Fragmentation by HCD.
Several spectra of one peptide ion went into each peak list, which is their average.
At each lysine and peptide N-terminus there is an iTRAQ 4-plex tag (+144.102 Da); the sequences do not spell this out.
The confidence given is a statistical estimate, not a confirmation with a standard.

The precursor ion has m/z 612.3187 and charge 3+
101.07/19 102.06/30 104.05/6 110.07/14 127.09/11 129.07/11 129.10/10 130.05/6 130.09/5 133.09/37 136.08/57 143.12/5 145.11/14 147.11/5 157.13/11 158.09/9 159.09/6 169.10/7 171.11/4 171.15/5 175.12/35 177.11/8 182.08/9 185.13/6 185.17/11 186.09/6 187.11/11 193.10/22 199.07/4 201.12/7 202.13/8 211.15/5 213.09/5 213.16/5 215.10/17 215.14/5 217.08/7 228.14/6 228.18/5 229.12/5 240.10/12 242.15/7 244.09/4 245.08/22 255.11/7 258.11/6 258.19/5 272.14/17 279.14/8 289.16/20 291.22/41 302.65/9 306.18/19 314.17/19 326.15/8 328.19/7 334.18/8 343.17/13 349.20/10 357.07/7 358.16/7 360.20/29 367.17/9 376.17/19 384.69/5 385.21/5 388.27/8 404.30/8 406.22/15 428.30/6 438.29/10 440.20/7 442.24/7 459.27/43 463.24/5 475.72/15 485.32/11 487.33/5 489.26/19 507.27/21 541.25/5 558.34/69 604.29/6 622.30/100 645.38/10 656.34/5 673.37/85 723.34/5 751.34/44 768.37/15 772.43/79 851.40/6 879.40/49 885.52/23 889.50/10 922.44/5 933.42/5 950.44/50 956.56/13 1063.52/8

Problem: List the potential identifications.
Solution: GFGTDEQAIVDVVANR
P(correct): 0.99

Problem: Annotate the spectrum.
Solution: b5 622.30, y6 673.37, y7 772.43, y5 558.34, b8 950.44, b7 879.40, b6 751.34, y4 459.27, y1 175.12, Imm-E 102.06, y3 360.20, y8 885.52, internal DE 245.08, b4 507.27, y2 289.16, b4-H2O 489.26, internal VDV 314.17, Imm-Q 101.07, y2-NH3 272.14, internal VD 215.10, b3 406.22, intact tag 145.11, y3-NH3 343.17, y9 956.56, internal EQ-H2O 240.10, internal VD-CO 187.11, internal IV-CO 185.17, internal AI-CO 157.13, b2 349.20, y1-NH3 158.09, b1 202.13, b9 1063.52, internal IVD 328.19, internal TD 217.08, y4-NH3 442.24, internal AI 185.13, b5-H2O 604.29, a7 851.40, internal AN 186.09, internal EQ 258.11, internal VA-CO 143.12, a6 723.34, a8 922.44, y6-NH3 656.34, internal DVVA 385.21, internal IV 213.16, internal TD-H2O 199.07, internal VA 171.11

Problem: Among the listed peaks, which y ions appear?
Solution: y1, y2, y3, y4, y5, y6, y7, y8 and y9.

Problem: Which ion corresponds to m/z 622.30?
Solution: The peak at m/z 622.30 comes from b5, that is, the first 5 residues (GFGTD), charge 1+.

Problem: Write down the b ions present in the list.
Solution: b1, b2, b3, b4, b5, b6, b7, b8 and b9.